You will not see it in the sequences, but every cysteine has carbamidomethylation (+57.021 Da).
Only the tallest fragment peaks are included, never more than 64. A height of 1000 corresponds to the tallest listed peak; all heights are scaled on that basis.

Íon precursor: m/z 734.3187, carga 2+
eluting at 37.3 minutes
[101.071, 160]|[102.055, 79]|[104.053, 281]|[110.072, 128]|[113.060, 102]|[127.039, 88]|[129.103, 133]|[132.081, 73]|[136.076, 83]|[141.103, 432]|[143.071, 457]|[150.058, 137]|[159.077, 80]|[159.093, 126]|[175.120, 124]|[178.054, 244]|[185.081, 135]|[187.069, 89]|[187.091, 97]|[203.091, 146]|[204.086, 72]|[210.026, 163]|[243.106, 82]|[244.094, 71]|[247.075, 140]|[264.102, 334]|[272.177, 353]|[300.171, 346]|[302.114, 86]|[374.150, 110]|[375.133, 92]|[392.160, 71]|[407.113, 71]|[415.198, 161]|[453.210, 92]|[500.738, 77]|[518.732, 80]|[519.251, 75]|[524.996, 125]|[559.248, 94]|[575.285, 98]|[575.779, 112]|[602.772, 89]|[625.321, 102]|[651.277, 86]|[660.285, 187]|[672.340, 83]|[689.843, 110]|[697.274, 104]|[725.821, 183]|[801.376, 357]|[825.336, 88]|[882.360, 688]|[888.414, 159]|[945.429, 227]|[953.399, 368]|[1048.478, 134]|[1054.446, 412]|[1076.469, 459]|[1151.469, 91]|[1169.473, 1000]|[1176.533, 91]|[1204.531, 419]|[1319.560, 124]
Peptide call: GEESRLESGMQNM
Assignment confidence: high
Modifications: none; Elemental formula: C56H94N18O24S2; Mass error: +6.7 ppm; Intensity explained: 31%; Bonds covered: 7 of 12; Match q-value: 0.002; Species: Homo sapiens; Order taken from the database: G1-R5, L6-E7
Fragment matches:
[101.071, 160] (Imm-Q)|[102.055, 79] (Imm-E)|[104.053, 281] (Imm-M)|[110.072, 128] (?)|[113.060, 102] (?)|[127.039, 88] (?)|[129.103, 133] (?)|[132.081, 73] (?)|[136.076, 83] (?)|[141.103, 432] (?)|[143.071, 457] (?)|[150.058, 137] (y1+)|[159.077, 80] (a2+)|[159.093, 126] (?)|[175.120, 124] (?)|[178.054, 244] (?)|[185.081, 135] (?)|[187.069, 89] (?)|[187.091, 97] (?)|[203.091, 146] (?)|[204.086, 72] (?)|[210.026, 163] (?)|[243.106, 82] (?)|[244.094, 71] (?)|[247.075, 140] (y2-NH3+)|[264.102, 334] (y2+)|[272.177, 353] (?)|[300.171, 346] (?)|[302.114, 86] (?)|[374.150, 110] (y3-H2O+)|[375.133, 92] (y3-NH3+)|[392.160, 71] (y3+)|[407.113, 71] (?)|[415.198, 161] (?)|[453.210, 92] (?)|[500.738, 77] (?)|[518.732, 80] (?)|[519.251, 75] (?)|[524.996, 125] (?)|[559.248, 94] (b5+)|[575.285, 98] (?)|[575.779, 112] (?)|[602.772, 89] (b11++)|[625.321, 102] (?)|[651.277, 86] (b12-NH3++)|[660.285, 187] (?)|[672.340, 83] (?)|[689.843, 110] (?)|[697.274, 104] (?)|[725.821, 183] (?)|[801.376, 357] (b7+)|[825.336, 88] (?)|[882.360, 688] (?)|[888.414, 159] (b8+)|[945.429, 227] (b9+)|[953.399, 368] (?)|[1048.478, 134] (a10+)|[1054.446, 412] (?)|[1076.469, 459] (b10+)|[1151.469, 91] (?)|[1169.473, 1000] (?)|[1176.533, 91] (a11+)|[1204.531, 419] (b11+)|[1319.560, 124] (?)

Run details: Sampled organism(s): Homo sapiens. Conditions of this sample: genotype: wild type. A protease was not used on the sample before the peptides were measured. Instrument of acquisition: Orbitrap Exploris 480.